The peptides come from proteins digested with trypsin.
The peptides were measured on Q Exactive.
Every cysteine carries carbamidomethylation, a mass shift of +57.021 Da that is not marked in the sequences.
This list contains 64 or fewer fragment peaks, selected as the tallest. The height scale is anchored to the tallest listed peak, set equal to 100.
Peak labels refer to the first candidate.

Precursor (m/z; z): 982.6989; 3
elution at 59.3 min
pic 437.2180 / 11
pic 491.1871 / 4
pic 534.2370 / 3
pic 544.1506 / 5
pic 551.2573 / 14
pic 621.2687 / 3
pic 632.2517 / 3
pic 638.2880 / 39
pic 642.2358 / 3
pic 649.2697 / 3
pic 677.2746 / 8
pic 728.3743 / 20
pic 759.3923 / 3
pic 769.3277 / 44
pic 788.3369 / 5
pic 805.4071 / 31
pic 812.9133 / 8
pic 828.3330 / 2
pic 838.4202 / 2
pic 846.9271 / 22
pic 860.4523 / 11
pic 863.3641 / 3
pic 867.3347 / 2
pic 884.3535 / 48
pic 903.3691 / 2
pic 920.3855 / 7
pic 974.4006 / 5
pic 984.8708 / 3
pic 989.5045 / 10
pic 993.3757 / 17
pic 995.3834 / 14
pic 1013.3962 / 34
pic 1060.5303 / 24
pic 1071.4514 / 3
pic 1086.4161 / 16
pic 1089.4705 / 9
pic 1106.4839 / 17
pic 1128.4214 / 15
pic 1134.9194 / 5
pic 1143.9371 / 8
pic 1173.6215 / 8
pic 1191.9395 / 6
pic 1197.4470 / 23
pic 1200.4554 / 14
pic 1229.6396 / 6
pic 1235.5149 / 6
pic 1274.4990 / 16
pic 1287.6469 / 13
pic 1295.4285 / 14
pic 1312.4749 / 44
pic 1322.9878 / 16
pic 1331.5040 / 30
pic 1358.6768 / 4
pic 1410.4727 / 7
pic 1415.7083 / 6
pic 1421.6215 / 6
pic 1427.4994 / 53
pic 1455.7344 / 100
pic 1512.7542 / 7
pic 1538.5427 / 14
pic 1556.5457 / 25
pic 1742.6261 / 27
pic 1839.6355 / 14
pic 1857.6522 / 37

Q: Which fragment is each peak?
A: 437.2180 (y3 +FDR), 551.2573 (y4 +N), 638.2880 (y5 +S), 769.3277 (y6 +M), 884.3535 (y7 +D), 1013.3962 (y8 +E), 1128.4214 (y9 +D), 1295.4285 (y10 +S[Phospho]), 1410.4727 (y11 +D), 1322.9878 (y20²⁺), 863.3641 (b7), 1106.4839 (b9 +KD), 1421.6215 (b11 +WE), 534.2370 (y4-NH3), 621.2687 (y5-NH3), 867.3347 (y7-NH3), 995.3834 (y8-H2O), 1197.4470 (y10-H3PO4), 1312.4749 (y11-H3PO4), 1427.4994 (y12-H3PO4), 1556.5457 (y13-H3PO4), 1742.6261 (y14-H3PO4), 1857.6522 (y15-H3PO4), 993.3757 (y16-H3PO4²⁺), 1086.4161 (y17-H3PO4²⁺), 1200.4554 (y19-H3PO4²⁺), 1331.5040 (y21-H3PO4²⁺), 1089.4705 (b9-NH3), 491.1871 (internal DFNN)

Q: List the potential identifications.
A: SVDFNNWKDWEDDS[Phospho]DEDMSNFDR
ID confidence: high

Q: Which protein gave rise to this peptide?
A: Prostaglandin E synthase 3 (PTGES3, Q15185), residues 100 to 122.